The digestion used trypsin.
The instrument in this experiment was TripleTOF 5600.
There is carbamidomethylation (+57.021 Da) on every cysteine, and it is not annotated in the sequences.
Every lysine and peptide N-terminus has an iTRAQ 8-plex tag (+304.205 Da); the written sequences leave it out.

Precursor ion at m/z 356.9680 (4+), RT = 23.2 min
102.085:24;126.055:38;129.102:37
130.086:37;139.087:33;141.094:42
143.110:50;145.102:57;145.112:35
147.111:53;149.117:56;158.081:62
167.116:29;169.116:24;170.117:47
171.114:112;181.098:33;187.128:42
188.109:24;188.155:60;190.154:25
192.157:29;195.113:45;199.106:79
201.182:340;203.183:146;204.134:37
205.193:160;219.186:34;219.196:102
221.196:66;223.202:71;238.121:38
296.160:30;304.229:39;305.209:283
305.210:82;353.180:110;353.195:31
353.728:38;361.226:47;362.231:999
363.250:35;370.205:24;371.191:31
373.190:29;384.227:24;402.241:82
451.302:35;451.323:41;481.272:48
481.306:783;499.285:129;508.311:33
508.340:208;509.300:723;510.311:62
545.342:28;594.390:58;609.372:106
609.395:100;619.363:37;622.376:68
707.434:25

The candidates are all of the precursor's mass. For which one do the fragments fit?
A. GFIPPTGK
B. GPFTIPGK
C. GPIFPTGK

It is A, GFIPPTGK.

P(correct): 99%
Fragment annotation: 171.11 is internal PT-CO; 181.10 is internal PT-H2O; 195.11 is internal PP; 199.11 is internal PT; 296.16 is internal PPT; 305.21 is tag ion; 353.18 is internal PPTG; 353.73 is y4(2+); 362.23 is b1; 451.32 is y1; 481.31 is a2; 508.34 is y2; 509.30 is b2; 594.39 is a3; 609.40 is y3; 622.38 is b3